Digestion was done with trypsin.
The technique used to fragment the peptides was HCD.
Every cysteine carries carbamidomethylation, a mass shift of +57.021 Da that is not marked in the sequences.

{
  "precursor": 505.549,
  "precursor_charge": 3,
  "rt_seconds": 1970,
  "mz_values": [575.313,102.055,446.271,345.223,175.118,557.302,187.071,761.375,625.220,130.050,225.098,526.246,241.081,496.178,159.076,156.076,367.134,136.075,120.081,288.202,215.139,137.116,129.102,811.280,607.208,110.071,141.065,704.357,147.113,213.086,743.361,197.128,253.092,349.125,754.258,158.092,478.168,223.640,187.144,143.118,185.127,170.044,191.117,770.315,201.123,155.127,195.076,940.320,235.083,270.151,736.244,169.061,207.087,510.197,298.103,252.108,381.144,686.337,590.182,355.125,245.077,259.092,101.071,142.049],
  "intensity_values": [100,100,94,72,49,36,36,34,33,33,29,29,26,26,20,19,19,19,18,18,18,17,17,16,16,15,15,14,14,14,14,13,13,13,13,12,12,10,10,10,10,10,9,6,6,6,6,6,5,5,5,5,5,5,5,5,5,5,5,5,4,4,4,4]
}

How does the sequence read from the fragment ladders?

The precursor is at m/z 505.549, its charge is 3+, and its neutral mass is 1513.625 Da.

y ions: C-terminus first, starting mass water plus a proton (19.018):
y1 175.118: +156.100 = R
y2 288.202: +113.084 = L/I
y3 345.223: +57.021 = G
y4 446.271: +101.048 = T
y5 575.313: +129.042 = E
y6 704.357: +129.044 = E
y7 761.375: +57.018 = G
Last y ion to whole peptide (MH+): 753.26 = residues left unassigned

Stepping through the b ions from the N-terminus, beginning from a proton (1.007):
b2 253.092: +252.085 = possibly D + H
b3 367.134: +114.042 = N
b4 496.178: +129.044 = E
b5 625.220: +129.042 = E
b6 754.258: +129.038 = E
b7 811.280: +57.022 = G
b8 940.320: +129.040 = E

That gives [gap 252.085]NEEEGEETGLR; these steps do not settle the rest. Leu and Ile weigh the same, so both are written L.

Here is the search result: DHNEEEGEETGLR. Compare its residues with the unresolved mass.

252.085: DH, 252.086 by calculation
The whole peptide comes to 1513.628 Da, against 1513.625 measured.

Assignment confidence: confident, 99%
Assigned peaks:
175.118  y1
288.202  y2
345.223  y3
446.271  y4
223.640  y4^2
575.313  y5
704.357  y6
761.375  y7
253.092  b2
367.134  b3
496.178  b4
625.220  b5
754.258  b6
811.280  b7
940.320  b8
158.092  y1-NH3
557.302  y5-H2O
743.361  y7-H2O
235.083  b2-H2O
349.125  b3-H2O
478.168  b4-H2O
607.208  b5-H2O
736.244  b6-H2O
225.098  a2
141.065  internal TG-H2O
159.076  internal TG
169.061  internal EG-H2O
187.071  internal EG
241.081  internal EE-H2O
252.108  internal HN
259.092  internal EE
102.055  imm(E)
110.071  imm(H)